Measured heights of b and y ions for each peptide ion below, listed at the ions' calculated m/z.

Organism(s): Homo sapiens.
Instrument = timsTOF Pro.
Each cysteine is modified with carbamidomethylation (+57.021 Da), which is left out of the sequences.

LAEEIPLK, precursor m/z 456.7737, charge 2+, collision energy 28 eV
314.171	271	b3
357.250	653	y3
443.214	587	b4
470.334	236	y4
556.298	552	b5
599.376	607	y5
728.419	999	y6
799.456	839	y7

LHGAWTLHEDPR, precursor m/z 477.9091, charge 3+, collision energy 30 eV
272.172	999	y2
308.172	333	b3
327.154	621	y5++
434.220	631	y7++
516.241	179	y4
565.288	412	b5
580.778	517	b10++
653.300	597	y5
666.336	338	b6
766.384	482	y6
867.432	939	y7

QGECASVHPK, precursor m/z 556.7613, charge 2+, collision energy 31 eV
381.224	674	y3
480.293	974	y4
567.325	999	y5
638.362	591	y6
798.393	416	y7
984.457	782	y9

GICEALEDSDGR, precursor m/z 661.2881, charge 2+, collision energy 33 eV
232.140	999	y2
331.143	468	b3
347.167	433	y3
434.199	728	y4
531.223	404	b5
549.226	399	y5
644.307	318	b6
678.269	462	y6
791.353	855	y7
862.390	335	y8
975.409	785	b9
991.433	393	y9
1151.463	456	y10

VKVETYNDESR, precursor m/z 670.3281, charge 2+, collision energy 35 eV
228.171	75	b2
262.151	546	y2
327.239	383	b3
391.194	999	y3
506.221	447	y4
620.263	343	y5
720.393	325	b6
783.327	424	y6
884.374	470	y7
949.463	186	b8
1013.417	819	y8
1078.505	337	b9
1112.485	831	y9
1240.580	360	y10

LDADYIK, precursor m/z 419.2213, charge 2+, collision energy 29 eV
260.197	843	y2
423.260	639	y3
538.287	753	y4
578.246	598	b5
724.351	999	y6

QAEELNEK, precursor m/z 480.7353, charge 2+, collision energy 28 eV
276.155	332	y2
329.146	316	b3
390.198	442	y3
503.282	284	y4
571.272	182	b5
632.325	999	y5
761.368	498	y6
832.405	253	y7

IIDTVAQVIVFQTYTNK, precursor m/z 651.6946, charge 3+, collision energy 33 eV
261.156	999	y2
362.203	564	y3
443.250	485	b4
542.318	890	b5
613.356	702	b6
754.373	930	y6
840.483	663	b8
901.441	554	y7
1000.510	465	y8

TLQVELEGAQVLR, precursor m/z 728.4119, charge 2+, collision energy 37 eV
215.139	470	b2
288.203	717	y2
343.198	523	b3
387.271	552	y3
442.266	629	b4
515.330	546	y4
571.309	500	b5
586.367	523	y5
643.389	635	y6
684.393	688	b6
772.431	999	y7
813.435	223	b7
870.457	323	b8
885.515	323	y8
1014.558	799	y9
1113.626	505	y10
1241.685	135	y11

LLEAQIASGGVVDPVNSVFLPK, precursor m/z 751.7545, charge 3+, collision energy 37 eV
244.166	380	y2
356.218	365	b3
427.255	619	b4
500.795	350	y9++
504.318	686	y4
555.314	999	b5
668.398	403	b6
739.435	641	b7
804.461	171	y7
826.467	432	b8
883.488	626	b9
940.510	567	b10
1000.583	581	y9
1039.578	470	b11
1115.609	477	y10
1214.678	522	y11
1253.674	723	b13

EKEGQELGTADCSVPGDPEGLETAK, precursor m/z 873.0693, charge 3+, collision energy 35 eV
557.275	999	y11++
701.310	363	b6
703.299	534	b13++
752.833	502	b14++
844.441	502	y8
959.468	491	y9
1016.490	192	y10
1113.542	139	y11
1212.611	449	y12

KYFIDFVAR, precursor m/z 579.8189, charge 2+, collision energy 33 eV
292.166	265	b2
345.224	362	y3
492.293	482	y4
552.318	123	b4
607.320	375	y5
720.404	144	y6
867.472	999	y7
913.482	322	b7
1030.536	184	y8

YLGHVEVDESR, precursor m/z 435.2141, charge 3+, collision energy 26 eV
196.100	145	y3++
262.151	331	y2
277.155	312	b2
391.194	215	y3
471.235	285	b4
485.733	223	y8++
506.221	382	y4
514.244	566	y9++
570.303	53	b5
570.786	310	y10++
605.289	346	y5
699.346	174	b6
734.332	999	y6
833.400	467	y7
970.459	220	y8
1027.480	157	y9